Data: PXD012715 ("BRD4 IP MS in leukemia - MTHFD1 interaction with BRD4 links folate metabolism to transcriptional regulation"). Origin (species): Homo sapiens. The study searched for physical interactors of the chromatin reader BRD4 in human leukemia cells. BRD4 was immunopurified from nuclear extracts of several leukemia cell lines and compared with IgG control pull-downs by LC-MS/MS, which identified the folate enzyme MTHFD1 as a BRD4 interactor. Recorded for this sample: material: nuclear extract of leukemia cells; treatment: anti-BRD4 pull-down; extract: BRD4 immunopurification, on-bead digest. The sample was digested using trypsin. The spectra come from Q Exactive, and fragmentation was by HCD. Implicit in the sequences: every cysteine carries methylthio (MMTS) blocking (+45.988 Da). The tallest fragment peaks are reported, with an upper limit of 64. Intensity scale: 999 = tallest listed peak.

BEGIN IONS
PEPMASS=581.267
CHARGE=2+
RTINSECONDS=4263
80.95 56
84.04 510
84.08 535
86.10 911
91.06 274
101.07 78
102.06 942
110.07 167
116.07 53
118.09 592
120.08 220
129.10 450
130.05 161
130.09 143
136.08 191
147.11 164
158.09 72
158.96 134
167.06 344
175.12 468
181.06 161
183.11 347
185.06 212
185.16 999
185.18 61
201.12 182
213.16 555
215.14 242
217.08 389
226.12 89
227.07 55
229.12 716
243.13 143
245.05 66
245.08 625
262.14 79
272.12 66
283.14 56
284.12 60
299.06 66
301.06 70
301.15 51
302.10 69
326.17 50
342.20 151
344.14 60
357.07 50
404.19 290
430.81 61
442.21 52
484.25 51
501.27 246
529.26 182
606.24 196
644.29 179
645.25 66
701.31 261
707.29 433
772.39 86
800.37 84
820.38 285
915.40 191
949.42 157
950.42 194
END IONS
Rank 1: KGDEVDGVDEV
Estimated confidence: firm, 99%
Chemical formula: C47H76N12O22 | Monoisotopic mass: 1160.5197 Da | Bond coverage: 7 of 10 | Source protein: Poly [ADP-ribose] polymerase 1 (PARP1, P09874) | Position in protein: 209-219 | Species: Homo sapiens | Measured neutral mass: 1160.519 Da | Cleavage: one end was not made by the enzyme
Interpreted peaks: [(84.04, "immonium E-H2O"), (84.08, "immonium K-NH3"), (102.06, "immonium E"), (118.09, "y1"), (229.12, "y2-H2O"), (283.14, "b3-H2O"), (284.12, "b3-NH3"), (301.15, "b3"), (344.14, "y3-H2O"), (529.26, "b5"), (644.29, "b6"), (701.31, "b7"), (800.37, "b8"), (915.40, "b9")]